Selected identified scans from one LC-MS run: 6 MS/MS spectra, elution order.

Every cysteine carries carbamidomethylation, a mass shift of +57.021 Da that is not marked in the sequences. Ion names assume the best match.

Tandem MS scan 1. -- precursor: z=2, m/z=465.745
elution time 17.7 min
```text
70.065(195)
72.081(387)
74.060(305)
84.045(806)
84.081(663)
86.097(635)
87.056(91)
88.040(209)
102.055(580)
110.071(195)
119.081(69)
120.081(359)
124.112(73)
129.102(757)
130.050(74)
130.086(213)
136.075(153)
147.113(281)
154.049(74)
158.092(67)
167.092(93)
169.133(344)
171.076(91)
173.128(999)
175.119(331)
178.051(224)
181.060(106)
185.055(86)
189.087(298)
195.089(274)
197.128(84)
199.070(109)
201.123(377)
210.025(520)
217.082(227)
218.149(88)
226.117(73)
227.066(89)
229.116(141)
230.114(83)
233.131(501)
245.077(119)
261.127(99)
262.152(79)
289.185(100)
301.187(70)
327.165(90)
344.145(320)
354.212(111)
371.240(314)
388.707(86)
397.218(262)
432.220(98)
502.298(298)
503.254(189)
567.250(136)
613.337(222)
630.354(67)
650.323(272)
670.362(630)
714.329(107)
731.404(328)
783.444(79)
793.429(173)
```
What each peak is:
  175.119 y1 +R
  371.240 y3 +PV
  613.337 y5 +NQ
  670.362 y6 +G
  783.444 y7 +L
  261.127 b2 +M[+15.9949]L
  158.092 y1-NH3
  354.212 y3-NH3
  327.165 y6-NH3++
  197.128 b2-CH4SO
  233.131 a2
  70.065 immonium P
  72.081 immonium V
  84.045 immonium Q-NH3
  86.097 immonium L/I
  87.056 immonium N
ID: M[+15.9949]LGNQPVR (confidence 99%)
Mods: oxidation on M1
From protein: SLC2A13 (MEDL_59130, A0A8S3UT14)
Organism: Mytilus edulis

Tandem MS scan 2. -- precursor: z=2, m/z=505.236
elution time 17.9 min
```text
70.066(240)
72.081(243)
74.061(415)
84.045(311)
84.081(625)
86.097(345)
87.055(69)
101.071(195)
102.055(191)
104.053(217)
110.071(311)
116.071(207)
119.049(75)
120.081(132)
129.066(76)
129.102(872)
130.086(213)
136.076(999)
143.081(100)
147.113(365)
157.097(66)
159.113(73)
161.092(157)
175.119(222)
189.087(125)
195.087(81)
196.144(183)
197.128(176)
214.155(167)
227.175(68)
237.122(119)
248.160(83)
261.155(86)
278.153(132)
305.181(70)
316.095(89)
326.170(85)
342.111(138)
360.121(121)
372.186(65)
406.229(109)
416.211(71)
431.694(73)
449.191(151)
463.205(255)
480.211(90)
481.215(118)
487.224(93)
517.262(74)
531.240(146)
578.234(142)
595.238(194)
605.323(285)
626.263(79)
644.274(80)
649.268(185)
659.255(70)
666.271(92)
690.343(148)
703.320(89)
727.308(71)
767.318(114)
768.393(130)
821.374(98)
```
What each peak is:
  147.113 y1 +K
  261.155 y2 +N
  690.343 y6
  821.374 y7 +M
  189.087 b2 +ST
  129.102 y1-H2O
  130.086 y1-NH3
  372.186 y3-NH3
  161.092 a2
  72.081 immonium V
  74.061 immonium T
  84.045 immonium Q-NH3
  84.081 immonium K-NH3
  87.055 immonium N
  101.071 immonium Q
  104.053 immonium M
ID: STMDSVQNK (confidence 90%)
Mods: none
From protein: Tetraspanin (MEDL_52424, A0A8S3U9B8)
Organism: Mytilus edulis

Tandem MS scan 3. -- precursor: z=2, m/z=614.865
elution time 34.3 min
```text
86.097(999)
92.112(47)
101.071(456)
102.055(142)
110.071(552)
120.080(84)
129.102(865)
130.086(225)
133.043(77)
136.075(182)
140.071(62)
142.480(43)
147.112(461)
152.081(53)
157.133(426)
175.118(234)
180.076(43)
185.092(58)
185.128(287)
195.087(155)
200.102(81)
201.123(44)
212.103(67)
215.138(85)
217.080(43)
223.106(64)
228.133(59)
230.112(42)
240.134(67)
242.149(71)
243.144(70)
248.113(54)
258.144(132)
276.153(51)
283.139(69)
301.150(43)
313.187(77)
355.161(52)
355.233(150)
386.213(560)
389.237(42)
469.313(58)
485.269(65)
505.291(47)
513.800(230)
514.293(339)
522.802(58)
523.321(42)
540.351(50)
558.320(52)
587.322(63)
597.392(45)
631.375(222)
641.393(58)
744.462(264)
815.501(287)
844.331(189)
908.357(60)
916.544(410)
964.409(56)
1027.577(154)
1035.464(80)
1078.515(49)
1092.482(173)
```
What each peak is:
  147.112 y1 +K
  276.153 y2 +E
  389.237 y3 +L
  631.375 y5 +NK
  744.462 y6 +I
  815.501 y7 +A
  916.544 y8 +T
  522.802 y9++ +Q
  558.320 y10++ +A
  185.128 b2 +LA
  313.187 b3 +Q
  485.269 b5 +TA
  129.102 y1-H2O
  130.086 y1-NH3
  258.144 y2-H2O
  1027.577 y9-NH3
  513.800 y9-H2O++
  514.293 y9-NH3++
  157.133 a2
  200.102 internal AQ
  212.103 internal QT-H2O
  228.133 internal IN
  230.112 internal QT
  243.144 internal NK
  283.139 internal AQT-H2O
  301.150 internal AQT
  469.313 internal INKL
  86.097 immonium L/I
  101.071 immonium Q
  102.055 immonium E
ID: LAQTAINKLEK (confidence 99%)
Mods: none
From protein: Cytochrome P450 (MEDL_14153, A0A8S3QR26)
Organism: Mytilus edulis

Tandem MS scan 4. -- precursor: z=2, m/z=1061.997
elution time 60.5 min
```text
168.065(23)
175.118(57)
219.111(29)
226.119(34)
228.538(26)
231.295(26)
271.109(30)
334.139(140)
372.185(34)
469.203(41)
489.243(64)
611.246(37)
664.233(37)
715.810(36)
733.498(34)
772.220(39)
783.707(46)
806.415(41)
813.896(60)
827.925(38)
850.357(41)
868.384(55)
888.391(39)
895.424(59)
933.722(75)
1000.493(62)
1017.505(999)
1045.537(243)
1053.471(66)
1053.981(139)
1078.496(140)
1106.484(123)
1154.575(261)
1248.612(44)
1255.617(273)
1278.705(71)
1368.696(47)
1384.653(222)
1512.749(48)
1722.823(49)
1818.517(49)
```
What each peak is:
  175.118 y1 +R
  489.243 y4 +ANE
  806.415 y7 +GFL
  1017.505 y9 +PN
  1154.575 y10 +H
  1255.617 y11 +T
  1384.653 y12 +E
  1512.749 y13 +K
  813.896 y14++ +N
  895.424 y15++ +Y
  219.111 b2 +FA
  334.139 b3 +D
  611.246 b5 +YN
  868.384 b7 +KE
  1106.484 b9 +TH
  1000.493 y9-NH3
  850.357 b7-H2O
  1078.496 a9
  1053.471 p-NH3++
  372.185 internal NKE
  1053.981 p-NH3++ isotope
ID: FADYNKETHPNGFLANER (confidence 99%)
Mods: none
From protein: RDX (MEDL_36806, A0A8S3T3C9)
Organism: Mytilus edulis

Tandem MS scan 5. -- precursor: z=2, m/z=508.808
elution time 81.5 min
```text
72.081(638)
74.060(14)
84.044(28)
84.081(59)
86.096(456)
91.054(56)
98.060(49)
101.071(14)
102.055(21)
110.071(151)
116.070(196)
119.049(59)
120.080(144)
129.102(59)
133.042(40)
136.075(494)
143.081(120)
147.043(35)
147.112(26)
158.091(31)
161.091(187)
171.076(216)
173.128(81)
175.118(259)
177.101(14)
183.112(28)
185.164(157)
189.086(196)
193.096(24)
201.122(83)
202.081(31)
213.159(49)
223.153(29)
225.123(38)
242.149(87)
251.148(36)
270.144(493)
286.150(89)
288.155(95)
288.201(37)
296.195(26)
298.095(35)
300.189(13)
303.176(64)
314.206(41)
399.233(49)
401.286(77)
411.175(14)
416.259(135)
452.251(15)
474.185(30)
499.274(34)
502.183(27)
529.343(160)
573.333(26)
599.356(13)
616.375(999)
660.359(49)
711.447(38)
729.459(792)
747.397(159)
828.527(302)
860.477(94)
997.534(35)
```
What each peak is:
  175.118 y1 +R
  303.176 y2 +Q
  416.259 y3 +L
  529.343 y4 +L
  616.375 y5 +S
  729.459 y6 +I
  828.527 y7 +V
  189.086 b2 +ST
  288.155 b3 +V
  158.091 y1-NH3
  286.150 y2-NH3
  399.233 y3-NH3
  711.447 y6-H2O
  171.076 b2-H2O
  270.144 b3-H2O
  161.091 a2
  173.128 internal TV-CO
  183.112 internal TV-H2O
  185.164 internal VI-CO
  201.122 internal TV
  213.159 internal VI
  242.149 internal LQ
  296.195 internal TVI-H2O
  300.189 internal VIS
  314.206 internal TVI
  72.081 immonium V
  74.060 immonium T
  84.044 immonium Q-NH3
  86.096 immonium L/I
  101.071 immonium Q
ID: STVISLLQR (confidence 99%)
Mods: none
Probably co-isolated: YGFCHLSSGDLLR, charge 3, m/z 508.91; its peaks: y2 288.201, y3 401.286, y5 573.333, y7 747.397, y8 860.477, y9 997.534

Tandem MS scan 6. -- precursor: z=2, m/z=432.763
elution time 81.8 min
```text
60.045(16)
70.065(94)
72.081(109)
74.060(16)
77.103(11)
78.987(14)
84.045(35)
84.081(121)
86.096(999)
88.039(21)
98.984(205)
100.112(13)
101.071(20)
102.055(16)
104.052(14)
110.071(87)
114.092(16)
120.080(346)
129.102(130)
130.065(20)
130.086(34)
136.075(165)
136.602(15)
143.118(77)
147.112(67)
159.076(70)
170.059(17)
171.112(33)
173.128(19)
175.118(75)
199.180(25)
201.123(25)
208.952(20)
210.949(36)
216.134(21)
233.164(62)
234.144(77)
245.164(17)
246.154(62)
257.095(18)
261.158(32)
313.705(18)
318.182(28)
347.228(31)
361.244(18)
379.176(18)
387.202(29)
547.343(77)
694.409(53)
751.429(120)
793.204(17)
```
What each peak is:
  147.112 y1 +K
  234.144 y2 +S
  347.228 y3 +L
  547.343 y5 +IS
  694.409 y6 +F
  751.429 y7 +G
  171.112 b2 +LG
  318.182 b3 +F
  129.102 y1-H2O
  130.086 y1-NH3
  216.134 y2-H2O
  143.118 a2
  173.128 internal IS-CO
  201.123 internal IS
  233.164 internal FI-CO
  261.158 internal FI
  60.045 immonium S
  84.081 immonium K-NH3
  86.096 immonium L/I
  120.080 immonium F
ID: LGFISLSK (confidence 98%)
Mods: none
From protein: DST (MEDL_9185, A0A8S3QHD7)
Organism: Mytilus edulis

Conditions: Material from Mytilus edulis was analysed. Sample conditions: material: digestive gland mitochondria; extract: phosphoprotein enrichment; treatment: normoxic control. The digesting enzyme was trypsin. Run on Q Exactive.